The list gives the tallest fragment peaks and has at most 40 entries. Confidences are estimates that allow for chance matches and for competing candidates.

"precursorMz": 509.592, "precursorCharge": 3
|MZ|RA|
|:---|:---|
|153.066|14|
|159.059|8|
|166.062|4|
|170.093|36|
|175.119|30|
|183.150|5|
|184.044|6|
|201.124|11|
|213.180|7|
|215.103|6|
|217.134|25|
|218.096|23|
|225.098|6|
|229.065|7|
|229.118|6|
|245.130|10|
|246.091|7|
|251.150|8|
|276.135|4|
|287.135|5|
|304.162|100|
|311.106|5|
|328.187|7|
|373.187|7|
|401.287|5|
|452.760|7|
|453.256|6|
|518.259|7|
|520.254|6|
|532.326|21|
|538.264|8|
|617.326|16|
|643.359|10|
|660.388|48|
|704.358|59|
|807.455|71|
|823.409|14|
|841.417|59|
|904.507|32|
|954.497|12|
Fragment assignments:
ion	m/z
y1	175.12
int. DI-CO	201.12
int. VD	215.10
a2	218.10
int. HS	225.10
b2-NH3	229.07
int. DI	229.12
b2	246.09
int. IH	251.15
y2-NH3	287.14
y2	304.16
int. VDI	328.19
y4	518.26
y5	617.33
y6	704.36
b7	823.41
y7	841.42
y8	954.50
Candidate: NMVDIIHSVVDER
Est. probability: 0.99
Calculated monoisotopic mass: 1525.7559 Da
Protein's organism: Homo sapiens
Measured neutral mass: 1525.754 Da
Specificity: one end was not made by the enzyme
Order not shown by the fragments: N1-M2, V3-I5, V10-D11

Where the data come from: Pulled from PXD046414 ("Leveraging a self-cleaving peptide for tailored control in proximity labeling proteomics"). Organism: Homo sapiens. Dox induction 24 h, 50 µM biotin 1 h; RIPA lysis, streptavidin Sepharose pull-down, on-bead trypsin digest; nanoLC on Aurora C18 column, Q Exactive HF, DDA top-12. The sample: material: cells; extract: streptavidin pull-down of biotinylated proteins. The proteins were cleaved with trypsin. Mass spectrometer: Q Exactive HF. Note that fragments of known charge are reported as if singly charged.